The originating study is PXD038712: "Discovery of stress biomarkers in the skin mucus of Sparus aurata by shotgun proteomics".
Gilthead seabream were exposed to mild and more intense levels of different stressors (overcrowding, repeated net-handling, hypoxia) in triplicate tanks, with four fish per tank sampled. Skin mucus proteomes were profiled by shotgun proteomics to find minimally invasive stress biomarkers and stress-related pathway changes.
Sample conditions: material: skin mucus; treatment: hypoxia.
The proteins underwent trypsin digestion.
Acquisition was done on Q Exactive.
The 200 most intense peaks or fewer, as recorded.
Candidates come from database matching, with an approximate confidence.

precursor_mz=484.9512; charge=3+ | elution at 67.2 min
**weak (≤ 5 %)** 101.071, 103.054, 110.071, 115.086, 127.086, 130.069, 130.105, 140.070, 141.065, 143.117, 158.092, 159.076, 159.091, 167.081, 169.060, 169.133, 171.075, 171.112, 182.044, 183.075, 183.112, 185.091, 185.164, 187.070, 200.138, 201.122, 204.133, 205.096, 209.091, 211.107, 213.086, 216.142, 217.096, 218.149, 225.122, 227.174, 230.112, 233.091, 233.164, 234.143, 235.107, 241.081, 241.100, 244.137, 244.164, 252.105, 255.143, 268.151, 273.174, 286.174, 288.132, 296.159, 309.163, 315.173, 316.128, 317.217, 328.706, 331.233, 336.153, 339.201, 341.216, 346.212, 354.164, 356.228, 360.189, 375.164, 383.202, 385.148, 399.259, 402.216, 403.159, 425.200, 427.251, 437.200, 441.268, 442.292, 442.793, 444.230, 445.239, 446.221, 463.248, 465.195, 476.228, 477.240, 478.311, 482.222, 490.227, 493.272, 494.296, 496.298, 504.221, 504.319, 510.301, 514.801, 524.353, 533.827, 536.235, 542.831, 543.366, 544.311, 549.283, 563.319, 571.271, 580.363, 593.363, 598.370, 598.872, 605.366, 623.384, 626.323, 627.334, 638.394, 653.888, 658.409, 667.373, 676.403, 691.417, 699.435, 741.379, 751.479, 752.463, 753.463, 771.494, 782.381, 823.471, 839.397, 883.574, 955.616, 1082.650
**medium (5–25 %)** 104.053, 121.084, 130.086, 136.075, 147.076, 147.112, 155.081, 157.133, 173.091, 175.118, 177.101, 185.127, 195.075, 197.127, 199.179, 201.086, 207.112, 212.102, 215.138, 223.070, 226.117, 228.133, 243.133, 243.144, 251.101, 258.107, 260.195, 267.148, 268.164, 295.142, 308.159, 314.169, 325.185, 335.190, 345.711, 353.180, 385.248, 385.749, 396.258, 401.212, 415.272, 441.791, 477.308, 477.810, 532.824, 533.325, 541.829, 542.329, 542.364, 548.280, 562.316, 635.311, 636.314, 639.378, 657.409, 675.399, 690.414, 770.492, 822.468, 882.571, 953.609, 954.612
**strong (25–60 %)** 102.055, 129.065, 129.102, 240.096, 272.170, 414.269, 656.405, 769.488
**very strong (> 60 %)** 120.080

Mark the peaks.
- 414.269: y4
- 769.488: y7
- 240.096: b2-H2O
- 656.405: y6
- 129.102: y1-H2O
- 102.055: a1
- 147.112: y1
- 314.169: internal IEA
- 770.492: y7 isotope
- 532.824: y10-H2O^2+
- 385.248: y7^2+
- 130.086: y1-NH3
- 477.308: y9^2+
- 657.409: y6 isotope
- 415.272: y4 isotope
- 542.364: y5
- 953.609: y9
- 882.571: y8
- 541.829: y10^2+
- 533.325: y10-H2O^2+ isotope
- 441.791: y8^2+
- 258.107: b2
- 268.164: internal PGL
- 477.810: y9^2+ isotope
- 954.612: y9 isotope
- 353.180: b3-H2O
- 260.195: y2
- 542.329: y10^2+ isotope
- 396.258: y4-H2O
- 385.749: y7^2+ isotope
- 639.378: y6-NH3
- 598.872: y11^2+ isotope
- 598.370: y11^2+
- 883.574: y8 isotope
- 354.164: b3-NH3
- 101.071: Imm-Q
- 771.494: y7 2nd isotope
- 442.292: y8^2+ isotope
- 296.159: internal IEA-H2O
- 315.173: internal IEA isotope
- 241.100: b2-H2O isotope
- 241.081: b2-NH3
- 752.463: y7-NH3
- 317.217: y3
- 341.216: internal ILN
- 543.366: y5 isotope
- 328.706: y6^2+
- 482.222: b4-H2O
- 1082.650: y10
- 478.311: y9^2+ 2nd isotope
- 427.251: internal IEAI
- 230.112: a2
- 533.827: y10-H2O^2+ 2nd isotope
- 571.271: b5
- 658.409: y6 2nd isotope
- 356.228: internal LNK
- 653.888: y12-NH3^2+
- 130.105: y1-H2O isotope
- 542.831: y10^2+ 2nd isotope
- 442.793: y8^2+ 2nd isotope
- 753.463: y7-NH3 isotope
- 955.616: y9 2nd isotope

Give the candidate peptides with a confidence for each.
EQIEAILNKPGLK, 99%